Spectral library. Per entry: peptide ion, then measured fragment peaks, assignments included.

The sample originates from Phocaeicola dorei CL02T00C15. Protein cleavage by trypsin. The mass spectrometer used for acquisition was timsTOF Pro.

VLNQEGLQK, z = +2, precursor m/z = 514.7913
213.157 3 b2
243.116 3
257.160 3 y2-H2O
258.143 4 y2-NH3
275.171 6 y2
317.217 6
328.145 3
344.157 4
344.229 5
388.256 4 y3
391.195 9
409.219 4
412.152 7
429.167 6
437.726 4
438.204 3
438.225 6
445.277 19 y4
447.704 5
455.703 3
456.746 4 y8-NH3++
465.258 7 y8++
473.254 4
474.234 4
474.281 7
498.240 4
505.251 3
505.800 3
506.275 10 p-NH3++
517.269 5
525.230 11
543.288 4
550.258 3
556.286 4
556.304 5 y5-H2O
574.319 35 y5
579.314 7
584.309 7 b5
641.322 3 b6
655.306 3
655.324 5
672.317 4
680.365 12
684.362 4 y6-H2O
685.353 14 y6-NH3
686.343 11
701.357 11
702.377 15 y6
703.377 16
712.362 11
714.379 3
737.377 4 b7-NH3
766.364 4
773.341 3
782.376 5
798.404 3 y7-H2O
799.394 24 y7-NH3
802.405 6
809.404 6
816.418 100 y7
827.391 6
929.499 23 y8
932.508 3
940.474 3
Estimated confidence: firm, 99%